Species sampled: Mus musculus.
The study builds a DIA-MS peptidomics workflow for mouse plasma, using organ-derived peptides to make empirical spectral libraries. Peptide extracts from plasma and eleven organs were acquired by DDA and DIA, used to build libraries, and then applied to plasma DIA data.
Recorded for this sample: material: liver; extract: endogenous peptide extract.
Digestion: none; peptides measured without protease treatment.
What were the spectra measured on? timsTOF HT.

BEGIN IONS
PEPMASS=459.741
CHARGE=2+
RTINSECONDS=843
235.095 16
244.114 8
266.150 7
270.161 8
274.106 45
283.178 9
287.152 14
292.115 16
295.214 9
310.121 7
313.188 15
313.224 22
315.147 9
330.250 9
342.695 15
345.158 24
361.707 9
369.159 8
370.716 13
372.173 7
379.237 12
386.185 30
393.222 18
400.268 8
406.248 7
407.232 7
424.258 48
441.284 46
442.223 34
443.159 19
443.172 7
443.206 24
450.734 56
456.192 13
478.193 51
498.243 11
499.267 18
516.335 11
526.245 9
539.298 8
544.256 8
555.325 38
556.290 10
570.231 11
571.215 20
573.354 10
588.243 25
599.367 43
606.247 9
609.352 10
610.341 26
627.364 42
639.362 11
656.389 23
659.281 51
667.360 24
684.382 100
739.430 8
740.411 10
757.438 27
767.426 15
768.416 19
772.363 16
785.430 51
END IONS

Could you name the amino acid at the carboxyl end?
It is aspartate (D).

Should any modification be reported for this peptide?
The answer is no.

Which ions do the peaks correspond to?
ion	m/z
y2	235.095
y3-H2O	274.106
int. QW-CO	287.152
y3	292.115
b3-H2O	295.214
int. IAQ	313.188
b3	313.224
int. QW	315.147
b6++	342.695
int. WGT	345.158
int. AQW	386.185
b7++	393.222
b4-NH3	424.258
b4	441.284
int. AQWG	443.206
precursor-H2O++	450.734
y4	478.193
int. IAQW	499.267
y5-H2O	588.243
a5	599.367
y5	606.247
b5-H2O	609.352
b5-NH3	610.341
b5	627.364
a6	656.389
y6-H2O	659.281
b6-NH3	667.360
b6	684.382
a7	757.438
b7-H2O	767.426
b7-NH3	768.416
y7-H2O	772.363
b7	785.430

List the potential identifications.
KIAQWGTD
Estimated probability: 0.99

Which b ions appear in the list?
b3, b4, b5, b6 and b7.

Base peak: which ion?
m/z 684.382: b6, the first 6 residues (KIAQWG), charge 1+.

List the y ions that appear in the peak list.
y2, y3, y4 and y5.